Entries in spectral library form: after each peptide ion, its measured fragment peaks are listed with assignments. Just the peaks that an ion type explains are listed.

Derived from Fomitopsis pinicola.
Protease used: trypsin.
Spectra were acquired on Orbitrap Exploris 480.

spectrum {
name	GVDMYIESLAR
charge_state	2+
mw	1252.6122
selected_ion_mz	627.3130
129.102: 1000 <a2> / 136.076: 522 <immonium Y> /
157.098: 479 <b2> / 175.120: 329 <y1> /
247.075: 187 <internal-DM> / 272.125: 513 <b3> /
446.272: 356 <y4> / 575.318: 544 <y5> /
688.396: 785 <y6> / 851.463: 839 <y7> /
1097.530: 441 <y9>
}
Certainty: confident, 99%

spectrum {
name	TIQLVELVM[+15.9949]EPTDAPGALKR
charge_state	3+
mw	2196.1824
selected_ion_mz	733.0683
175.119: 157 <y1> / 185.164: 98 <internal-LV-CO> /
187.144: 1000 <a2> / 197.128: 74 <b2-H2O> /
201.123: 78 <internal-VE-CO> / 213.160: 117 <internal-LV> /
214.156: 95 <internal-IQ-CO> / 215.140: 252 <b2> /
229.119: 108 <internal-VE> / 242.151: 109 <internal-IQ> /
321.210: 76 <y6++> / 324.192: 100 <internal-LVE-H2O> /
341.220: 83 <internal-QLV> / 342.202: 138 <internal-LVE> /
343.199: 258 <b3> / 456.283: 92 <b4> /
513.295: 106 <y10++> / 568.809: 68 <y11-H2O++> /
641.406: 255 <y6> / 651.331: 77 <y12++> /
700.861: 88 <y13++> / 712.450: 341 <y7> /
821.923: 118 <y15++> / 928.515: 140 <y9> /
1025.576: 666 <y10> / 1154.618: 189 <y11> /
1301.652: 141 <y12>
}
Certainty: confident, 99%